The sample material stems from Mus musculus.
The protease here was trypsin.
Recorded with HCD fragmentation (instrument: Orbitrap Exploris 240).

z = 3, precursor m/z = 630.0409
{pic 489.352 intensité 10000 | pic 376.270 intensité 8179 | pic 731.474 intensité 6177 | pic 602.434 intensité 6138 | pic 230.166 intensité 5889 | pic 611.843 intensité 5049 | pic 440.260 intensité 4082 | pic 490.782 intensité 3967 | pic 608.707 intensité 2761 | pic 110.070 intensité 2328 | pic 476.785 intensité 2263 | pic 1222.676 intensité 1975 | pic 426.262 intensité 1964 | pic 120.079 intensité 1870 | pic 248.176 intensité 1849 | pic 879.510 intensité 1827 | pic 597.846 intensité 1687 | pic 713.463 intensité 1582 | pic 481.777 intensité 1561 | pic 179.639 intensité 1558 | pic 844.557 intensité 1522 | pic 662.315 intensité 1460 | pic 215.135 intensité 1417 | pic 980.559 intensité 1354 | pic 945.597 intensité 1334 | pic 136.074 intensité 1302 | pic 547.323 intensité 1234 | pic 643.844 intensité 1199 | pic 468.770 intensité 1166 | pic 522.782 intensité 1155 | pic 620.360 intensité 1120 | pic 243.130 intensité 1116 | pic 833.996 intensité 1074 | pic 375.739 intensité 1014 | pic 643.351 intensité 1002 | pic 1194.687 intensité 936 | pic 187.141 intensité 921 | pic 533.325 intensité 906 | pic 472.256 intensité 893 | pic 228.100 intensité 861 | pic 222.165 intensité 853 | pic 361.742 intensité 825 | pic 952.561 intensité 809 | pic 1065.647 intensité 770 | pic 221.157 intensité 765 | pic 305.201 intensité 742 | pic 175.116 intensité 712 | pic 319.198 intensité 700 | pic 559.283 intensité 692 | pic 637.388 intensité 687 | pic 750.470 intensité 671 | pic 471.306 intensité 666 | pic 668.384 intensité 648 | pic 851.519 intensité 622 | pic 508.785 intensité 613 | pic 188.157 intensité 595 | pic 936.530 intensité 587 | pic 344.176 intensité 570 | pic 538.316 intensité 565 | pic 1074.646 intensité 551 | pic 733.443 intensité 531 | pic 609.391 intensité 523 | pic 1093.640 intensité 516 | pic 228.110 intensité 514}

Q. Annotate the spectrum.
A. 376.27 = y(1)+ +K[+229.1629]; 489.35 = y(2)+ +L; 602.43 = y(3)+ +I; 731.47 = y(4)+ +E; 844.56 = y(5)+ +L; 945.60 = y(6)+ +T; 1074.65 = y(7)+ +E; 472.26 = b(6)++; 522.78 = b(7)++ +T; 643.84 = b(9)++ +LE; 713.46 = y(4)-H2O+; 637.39 = b(4)-CH4SO+; 750.47 = b(5)-CH4SO+; 879.51 = b(6)-CH4SO+; 980.56 = b(7)-CH4SO+; 1093.64 = b(8)-CH4SO+; 1222.68 = b(9)-CH4SO+; 608.71 = precursor-CH4SO+++; 344.18 = LET internal; 230.17 = intact tag

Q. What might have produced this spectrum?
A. [+229.1629]-RM[+15.9949]PALETLEILK[+229.1629]
How sure: confident

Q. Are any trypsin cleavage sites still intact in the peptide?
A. The missed-cleavage count is 1, with no cut after R1.

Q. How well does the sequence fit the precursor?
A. Computed m/z 630.0496, giving -13.8 ppm error.

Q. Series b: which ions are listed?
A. b6, b7 and b9.

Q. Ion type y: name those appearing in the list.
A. y1, y2, y3, y4, y5, y6 and y7.